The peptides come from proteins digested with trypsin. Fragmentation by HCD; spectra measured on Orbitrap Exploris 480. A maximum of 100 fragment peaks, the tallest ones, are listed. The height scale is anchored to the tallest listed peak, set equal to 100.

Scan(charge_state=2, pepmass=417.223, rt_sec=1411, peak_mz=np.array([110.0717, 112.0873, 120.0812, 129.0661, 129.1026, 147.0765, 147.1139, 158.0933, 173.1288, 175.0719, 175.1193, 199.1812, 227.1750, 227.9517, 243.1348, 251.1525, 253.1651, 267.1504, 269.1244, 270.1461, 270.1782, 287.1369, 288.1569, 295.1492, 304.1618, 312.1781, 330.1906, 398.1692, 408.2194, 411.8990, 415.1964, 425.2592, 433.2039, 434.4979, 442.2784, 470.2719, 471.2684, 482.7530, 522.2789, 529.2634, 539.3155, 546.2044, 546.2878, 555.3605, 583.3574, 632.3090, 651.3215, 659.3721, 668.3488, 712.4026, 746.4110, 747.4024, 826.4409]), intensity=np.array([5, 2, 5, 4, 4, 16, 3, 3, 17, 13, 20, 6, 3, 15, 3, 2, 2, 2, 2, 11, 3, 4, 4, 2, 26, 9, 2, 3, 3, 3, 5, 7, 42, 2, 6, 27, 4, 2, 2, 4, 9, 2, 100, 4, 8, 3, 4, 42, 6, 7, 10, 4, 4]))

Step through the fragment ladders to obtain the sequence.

The precursor m/z of 417.223 at charge 2+ translates to a neutral mass of 832.431 Da.

y series read C-terminus first; origin at water plus a proton (19.018):
y1 175.1193: +156.1015 = R
y2 304.1618: +129.0425 = E
y3 433.2039: +129.0421 = E
y4 546.2878: +113.0839 = L/I
y5 659.3721: +113.0843 = L/I
y6 746.4110: +87.0389 = S
Last y ion to whole peptide (MH+): 87.03 = S

b ions in order from the N-terminus, measured from a proton (1.007):
b2 175.0719: +174.0646 = a gap consistent with S + S
b3 288.1569: +113.0850 = L/I

SSILEER is the matched peptide, and its calculated mass is 832.429 Da. These steps cannot tell L from I.

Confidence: high
Assigned peaks: 112.0873 = imm(R-NH3), 147.0765 = a2, 158.0933 = y1-NH3, 175.0719 = b2, 175.1193 = y1, 199.1812 = IL-CO internal, 227.1750 = IL internal, 243.1348 = LE internal, 270.1461 = b3-H2O, 287.1369 = y2-NH3, 288.1569 = b3, 304.1618 = y2, 330.1906 = y5++, 408.2194 = parent-H2O++, 415.1964 = y3-H2O, 433.2039 = y3, 529.2634 = y4-NH3, 546.2878 = y4, 659.3721 = y5, 746.4110 = y6
Looks chimeric with: LRAEIENLHR (3+), giving 312.1781 = y2, 425.2592 = y3, 470.2719 = b4, 583.3574 = b5, 668.3488 = y5, 712.4026 = b6, 826.4409 = b7